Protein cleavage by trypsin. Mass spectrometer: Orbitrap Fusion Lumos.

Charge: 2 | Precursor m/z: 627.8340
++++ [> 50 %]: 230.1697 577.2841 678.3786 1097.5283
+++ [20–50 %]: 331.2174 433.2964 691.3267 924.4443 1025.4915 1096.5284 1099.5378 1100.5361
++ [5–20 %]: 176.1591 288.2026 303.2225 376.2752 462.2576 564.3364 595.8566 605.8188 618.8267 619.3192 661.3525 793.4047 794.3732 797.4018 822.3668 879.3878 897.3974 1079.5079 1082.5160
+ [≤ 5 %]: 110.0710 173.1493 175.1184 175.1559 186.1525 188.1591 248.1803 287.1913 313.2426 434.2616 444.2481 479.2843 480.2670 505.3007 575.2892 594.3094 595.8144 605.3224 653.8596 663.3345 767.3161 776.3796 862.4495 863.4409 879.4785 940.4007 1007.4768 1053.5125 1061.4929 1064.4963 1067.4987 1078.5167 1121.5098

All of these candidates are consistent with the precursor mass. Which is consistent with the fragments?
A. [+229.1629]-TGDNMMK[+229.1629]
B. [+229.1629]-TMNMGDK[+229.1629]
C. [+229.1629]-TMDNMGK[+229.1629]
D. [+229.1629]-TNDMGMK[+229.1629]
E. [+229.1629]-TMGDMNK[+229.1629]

Candidate C: [+229.1629]-TMDNMGK[+229.1629].

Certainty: 99%
What each peak is: 376.2752 [y1+] | 433.2964 [y2+] | 564.3364 [y3+] | 678.3786 [y4+] | 793.4047 [y5+] | 924.4443 [y6+] | 331.2174 [b1+] | 462.2576 [b2+] | 577.2841 [b3+] | 691.3267 [b4+] | 822.3668 [b5+] | 879.3878 [b6+] | 661.3525 [y4-NH3+] | 776.3796 [y5-NH3+] | 444.2481 [b2-H2O+] | 303.2225 [a1+] | 434.2616 [a2+] | 663.3345 [a4+] | 794.3732 [a5+] | 618.8267 [precursor-H2O++] | 619.3192 [precursor-NH3++] | 230.1697 [cleaved tag]